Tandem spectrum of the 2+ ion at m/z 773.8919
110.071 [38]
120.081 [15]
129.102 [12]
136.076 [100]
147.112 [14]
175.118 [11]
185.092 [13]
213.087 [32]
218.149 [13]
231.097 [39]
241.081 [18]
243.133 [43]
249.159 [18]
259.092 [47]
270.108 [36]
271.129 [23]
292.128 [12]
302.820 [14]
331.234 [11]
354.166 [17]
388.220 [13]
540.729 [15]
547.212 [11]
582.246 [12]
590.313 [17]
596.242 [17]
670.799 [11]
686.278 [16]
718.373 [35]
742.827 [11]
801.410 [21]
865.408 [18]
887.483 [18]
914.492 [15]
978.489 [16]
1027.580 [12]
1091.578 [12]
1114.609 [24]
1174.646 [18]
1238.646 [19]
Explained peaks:
  129.102 y1-H2O
  136.076 imm. Y
  147.112 y1
  185.092 a2
  213.087 b2
  270.108 b3
  292.128 int. AGY
  388.220 y4
  547.212 b6
  887.483 y9
  1114.609 y12
Top candidate: (+26)-DAGYGGISLAVEGPSK
Confidence: less likely, 35%

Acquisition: The material is from Mus musculus. The sample: strain: C57BL/6; material: jejunum enterocytes. Cleavage enzyme: trypsin. Fragmentation was carried out by HCD.